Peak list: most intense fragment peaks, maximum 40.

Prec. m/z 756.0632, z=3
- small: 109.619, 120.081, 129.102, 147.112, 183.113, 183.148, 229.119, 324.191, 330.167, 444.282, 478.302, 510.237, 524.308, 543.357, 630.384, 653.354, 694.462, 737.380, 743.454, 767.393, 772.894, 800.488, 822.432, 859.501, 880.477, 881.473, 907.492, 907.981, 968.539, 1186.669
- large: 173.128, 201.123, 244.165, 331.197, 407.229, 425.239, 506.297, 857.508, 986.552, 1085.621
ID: C(+39.99)VPIGLVAGFC(+57.02)IHPTGLSSVAK [35%]; alternatively another sequence or form [65%]
Fragment assignments: y1 = 147.112 | y7^2 = 331.197 | y14^2 = 737.380 | y15^2 = 772.894 | y16^2 = 822.432 | y18^2 = 907.492 | b5 = 510.237 | y1-H2O = 129.102 | y2-NH3 = 201.123 | immonium F = 120.081

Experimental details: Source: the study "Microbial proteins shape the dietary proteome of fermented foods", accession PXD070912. Experimental condition: material: tempeh; extract: SDS lysate, S-Trap tryptic peptides. Digestion: trypsin. Acquisition details: instrument Orbitrap Exploris 480, fragmentation HCD.